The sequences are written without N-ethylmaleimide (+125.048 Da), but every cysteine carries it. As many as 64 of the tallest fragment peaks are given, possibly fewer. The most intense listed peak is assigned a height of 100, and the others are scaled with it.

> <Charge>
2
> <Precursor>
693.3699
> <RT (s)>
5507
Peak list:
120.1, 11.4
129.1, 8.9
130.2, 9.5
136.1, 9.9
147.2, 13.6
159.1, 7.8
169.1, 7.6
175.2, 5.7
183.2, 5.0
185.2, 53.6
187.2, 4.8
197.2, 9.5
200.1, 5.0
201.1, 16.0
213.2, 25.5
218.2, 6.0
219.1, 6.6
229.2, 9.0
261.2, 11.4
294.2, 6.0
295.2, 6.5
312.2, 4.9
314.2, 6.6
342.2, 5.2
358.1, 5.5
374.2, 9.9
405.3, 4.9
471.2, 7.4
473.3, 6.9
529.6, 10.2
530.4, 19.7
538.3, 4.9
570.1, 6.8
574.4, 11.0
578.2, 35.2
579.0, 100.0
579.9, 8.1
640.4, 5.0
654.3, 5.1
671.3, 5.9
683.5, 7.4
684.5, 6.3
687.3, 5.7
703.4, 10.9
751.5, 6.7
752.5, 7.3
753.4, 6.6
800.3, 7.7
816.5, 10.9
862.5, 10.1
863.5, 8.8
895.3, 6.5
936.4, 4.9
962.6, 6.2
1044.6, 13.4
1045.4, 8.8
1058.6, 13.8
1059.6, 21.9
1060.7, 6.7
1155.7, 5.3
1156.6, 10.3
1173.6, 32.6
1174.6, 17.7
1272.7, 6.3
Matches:
1. LVECLETVLNK, near certain, 99%
Formula: C61H104N14O20S
Calculated monoisotopic mass: 1384.7272 Da
Bonds covered: 10 of 10
Explained peaks: 147.2 y1, 261.2 y2, 374.2 y3, 473.3 y4, 574.4 y5, 703.4 y6, 816.5 y7, 1044.6 y8, 1173.6 y9, 1272.7 y10, 213.2 b2, 342.2 b3, 129.1 y1-H2O, 130.2 y1-NH3, 1155.7 y9-H2O, 1156.6 y9-NH3, 185.2 a2, 314.2 a3, 1045.4 y8 isotope, 1174.6 y9 isotope

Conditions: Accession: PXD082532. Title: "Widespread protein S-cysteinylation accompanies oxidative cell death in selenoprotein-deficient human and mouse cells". The study covers Homo sapiens and Mus musculus. Digestion protease: trypsin. The spectra come from Orbitrap Fusion Lumos, and fragmentation was by HCD. Low-resolution MS/MS; allow 0.5 m/z on fragment masses.